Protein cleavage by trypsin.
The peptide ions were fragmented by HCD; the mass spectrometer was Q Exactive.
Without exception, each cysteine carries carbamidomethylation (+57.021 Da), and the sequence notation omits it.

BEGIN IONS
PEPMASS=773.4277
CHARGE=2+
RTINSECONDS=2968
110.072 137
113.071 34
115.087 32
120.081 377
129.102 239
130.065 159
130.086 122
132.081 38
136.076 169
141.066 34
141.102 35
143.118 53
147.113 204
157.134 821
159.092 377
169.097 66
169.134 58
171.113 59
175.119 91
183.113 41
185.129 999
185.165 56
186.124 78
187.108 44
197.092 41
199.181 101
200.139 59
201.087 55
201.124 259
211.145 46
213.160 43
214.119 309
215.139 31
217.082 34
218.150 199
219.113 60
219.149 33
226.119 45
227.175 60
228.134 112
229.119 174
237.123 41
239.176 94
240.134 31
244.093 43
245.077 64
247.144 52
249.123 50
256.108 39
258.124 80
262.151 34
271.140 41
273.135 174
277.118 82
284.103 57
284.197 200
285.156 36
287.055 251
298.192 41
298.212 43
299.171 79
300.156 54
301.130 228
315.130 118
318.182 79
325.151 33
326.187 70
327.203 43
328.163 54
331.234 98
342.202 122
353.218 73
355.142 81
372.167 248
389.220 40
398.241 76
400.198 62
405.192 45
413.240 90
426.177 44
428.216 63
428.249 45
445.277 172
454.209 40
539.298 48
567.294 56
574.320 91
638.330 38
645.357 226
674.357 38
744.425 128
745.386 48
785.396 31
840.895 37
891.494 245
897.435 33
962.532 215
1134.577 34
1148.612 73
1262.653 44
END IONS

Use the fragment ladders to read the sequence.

Precursor m/z 773.4277 at 2+ works out to 1544.841 Da neutral mass.

Stepping through the y ions from the C-terminus, beginning from water plus a proton (19.018):
y1 147.113: +128.095 = K
y2 218.150: +71.037 = A
y3 331.234: +113.084 = L/I
y4 445.277: +114.043 = N
y5 574.320: +129.043 = E
y6 645.357: +71.037 = A
y7 744.425: +99.068 = V
y8 891.494: +147.069 = F
y9 962.532: +71.038 = A
y10 1148.612: +186.080 = W
y11 1262.653: +114.041 = N
Last y -> MH+ (whole peptide): 283.20 = residues left unassigned

The b series is read from the N-terminus and starts from a proton (1.007):
b2 185.129: +184.122 = a gap (could be A + L/I, in either order)
b3 284.197: +99.068 = V
b4 398.241: +114.044 = N

Reading, N- to C-terminus: [gap 184.122]VNWAFVAENLAK (unresolved stretches are given as masses). Read L as L or I.

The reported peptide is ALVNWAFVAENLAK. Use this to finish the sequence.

AL accounts for the 184.122 gap (calc. 184.121).
Its calculated mass is 1544.835 Da, and the precursor gives 1544.841.

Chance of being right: 99%
Identified fragments: 120.081 [imm(F)]; 129.102 [y1-H2O]; 130.086 [y1-NH3]; 143.118 [VA-CO internal]; 147.113 [y1]; 157.134 [a2]; 159.092 [imm(W)]; 171.113 [VA internal]; 185.129 [b2]; 185.165 [LV-CO internal]; 186.124 [VN-CO internal]; 200.139 [y2-H2O]; 201.087 [AE internal]; 201.124 [y2-NH3]; 213.160 [LV internal]; 214.119 [VN internal]; 218.150 [y2]; 219.113 [AF internal]; 219.149 [FV-CO internal]; 228.134 [NL internal]; 244.093 [EN internal]; 247.144 [FV internal]; 258.124 [WA internal]; 273.135 [NW-CO internal]; 284.197 [b3]; 299.171 [NLA internal]; 300.156 [VAE internal]; 301.130 [NW internal]; 315.130 [AEN internal]; 318.182 [AFV internal]; 327.203 [LVN internal]; 331.234 [y3]; 372.167 [NWA internal]; 389.220 [AFVA internal]; 398.241 [b4]; 400.198 [VNW internal]; 405.192 [WAF internal]; 428.216 [AENL internal]; 428.249 [y4-NH3]; 445.277 [y4]; 567.294 [b5-NH3]; 574.320 [y5]; 638.330 [b6-NH3]; 645.357 [y6]; 744.425 [y7]; 785.396 [b7-NH3]; 891.494 [y8]; 962.532 [y9]; 1148.612 [y10]; 1262.653 [y11]